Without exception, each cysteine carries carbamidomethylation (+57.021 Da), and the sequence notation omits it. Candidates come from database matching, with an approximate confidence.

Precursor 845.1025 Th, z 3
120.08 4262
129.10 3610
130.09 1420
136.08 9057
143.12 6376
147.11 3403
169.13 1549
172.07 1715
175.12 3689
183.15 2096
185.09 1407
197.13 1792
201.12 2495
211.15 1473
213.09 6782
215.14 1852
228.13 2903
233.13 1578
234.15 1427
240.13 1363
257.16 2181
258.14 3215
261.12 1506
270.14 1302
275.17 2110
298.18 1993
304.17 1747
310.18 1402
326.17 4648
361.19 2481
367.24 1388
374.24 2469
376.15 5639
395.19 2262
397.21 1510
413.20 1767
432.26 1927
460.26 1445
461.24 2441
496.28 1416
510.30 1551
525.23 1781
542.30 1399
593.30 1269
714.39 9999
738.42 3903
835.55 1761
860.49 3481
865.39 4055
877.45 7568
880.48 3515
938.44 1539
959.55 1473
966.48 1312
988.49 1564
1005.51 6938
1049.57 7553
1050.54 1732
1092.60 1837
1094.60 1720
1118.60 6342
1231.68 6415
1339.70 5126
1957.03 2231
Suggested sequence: YPDISSLYAAIGEGHVTAQSVVQK
Estimated probability: 90%
Also possible: none
Molecular formula: C113H177N29O37
Mass error: -0.1 ppm
Cleavages seen: 8 of 23
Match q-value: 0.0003
Fragment annotation:
129.10  y1-H2O
130.09  y1-NH3
136.08  immonium Y
147.11  y1
233.13  a2
257.16  y2-H2O
258.14  y2-NH3
261.12  b2
275.17  y2
326.17  int(PDI)
374.24  y3
376.15  b3
413.20  int(PDIS)
860.49  y8
959.55  y9
1339.70  y13

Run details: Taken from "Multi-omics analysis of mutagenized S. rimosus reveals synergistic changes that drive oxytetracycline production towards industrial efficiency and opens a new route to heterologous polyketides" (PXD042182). Sample origin: Streptomyces rimosus subsp. rimosus. Experimental condition: material: cells. Digestion enzyme: trypsin. The mass spectrometer used for acquisition was Q Exactive HF. Processing: isotope clusters collapsed and converted to charge 1; other peaks left as measured.